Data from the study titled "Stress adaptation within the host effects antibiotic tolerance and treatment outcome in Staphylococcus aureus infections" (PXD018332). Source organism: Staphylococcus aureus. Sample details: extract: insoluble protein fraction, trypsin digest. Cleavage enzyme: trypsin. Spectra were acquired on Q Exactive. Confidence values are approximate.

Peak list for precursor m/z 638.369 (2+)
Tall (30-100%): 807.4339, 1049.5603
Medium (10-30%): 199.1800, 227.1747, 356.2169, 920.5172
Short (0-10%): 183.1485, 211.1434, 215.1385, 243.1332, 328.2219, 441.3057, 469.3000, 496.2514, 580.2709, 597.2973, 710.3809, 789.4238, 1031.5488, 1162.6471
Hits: {"IIELPITSSFR": "secure"}
Modifications: none
Formula: C59H98N14O17
Explained intensity: 100%
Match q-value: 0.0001
Observed mass: 1274.723 Da
Residues the ladder does not order: S8-R11
Matched peaks:
ion	m/z
y(4)	496.25
y(5) +T	597.30
y(6) +I	710.38
y(7) +P	807.43
y(8) +L	920.52
y(9) +E	1049.56
y(10) +I	1162.65
b(2) +II	227.17
b(3) +E	356.22
b(4) +L	469.30
y(5)-NH3	580.27
y(7)-H2O	789.42
y(9)-H2O	1031.55
a(2)	199.18
a(3)	328.22
a(4)	441.31
internal LP-CO	183.15
internal LP	211.14
internal IT	215.14
internal IE	243.13